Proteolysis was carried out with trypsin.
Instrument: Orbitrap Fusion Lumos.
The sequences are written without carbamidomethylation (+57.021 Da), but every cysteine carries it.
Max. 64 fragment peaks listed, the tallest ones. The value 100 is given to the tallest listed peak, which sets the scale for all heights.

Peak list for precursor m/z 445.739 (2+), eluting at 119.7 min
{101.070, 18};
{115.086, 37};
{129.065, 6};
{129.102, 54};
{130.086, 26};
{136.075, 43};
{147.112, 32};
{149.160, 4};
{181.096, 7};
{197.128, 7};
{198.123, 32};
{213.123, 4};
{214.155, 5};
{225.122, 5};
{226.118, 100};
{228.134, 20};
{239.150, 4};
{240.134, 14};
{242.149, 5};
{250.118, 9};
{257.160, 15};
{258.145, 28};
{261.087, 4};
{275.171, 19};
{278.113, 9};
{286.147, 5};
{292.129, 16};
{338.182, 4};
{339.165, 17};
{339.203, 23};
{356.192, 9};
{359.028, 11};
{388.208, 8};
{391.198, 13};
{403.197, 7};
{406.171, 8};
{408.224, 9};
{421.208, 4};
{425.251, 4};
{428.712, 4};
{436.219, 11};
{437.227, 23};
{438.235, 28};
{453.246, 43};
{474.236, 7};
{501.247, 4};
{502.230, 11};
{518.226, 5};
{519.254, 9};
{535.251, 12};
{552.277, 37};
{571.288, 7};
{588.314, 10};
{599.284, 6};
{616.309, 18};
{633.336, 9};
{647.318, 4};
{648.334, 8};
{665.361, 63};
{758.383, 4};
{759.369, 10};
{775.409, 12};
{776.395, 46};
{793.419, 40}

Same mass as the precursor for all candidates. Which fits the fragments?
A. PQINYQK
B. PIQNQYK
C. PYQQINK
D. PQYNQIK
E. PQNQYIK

(A)

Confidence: 99%
What each peak is:
226.118	b2
665.361	y5
129.102	y1-H2O
776.395	y6-NH3
136.075	Imm-Y
453.246	b4
793.419	y6
552.277	y4
198.123	a2
147.112	y1
258.145	y2-NH3
438.235	y3
130.086	y1-NH3
339.203	b3
437.227	prec-NH3(2+)
228.134	internal IN
275.171	y2
101.070	Imm-Q
616.309	b5
292.129	internal YQ
257.160	y2-H2O
391.198	internal INY
535.251	y4-NH3
436.219	b4-NH3
588.314	a5
356.192	internal QIN
250.118	internal NY-CO
519.254	internal QINY
278.113	internal NY
648.334	y5-NH3
406.171	internal NYQ
599.284	b5-NH3
242.149	internal QI
214.155	internal QI-CO
425.251	a4
421.208	y3-NH3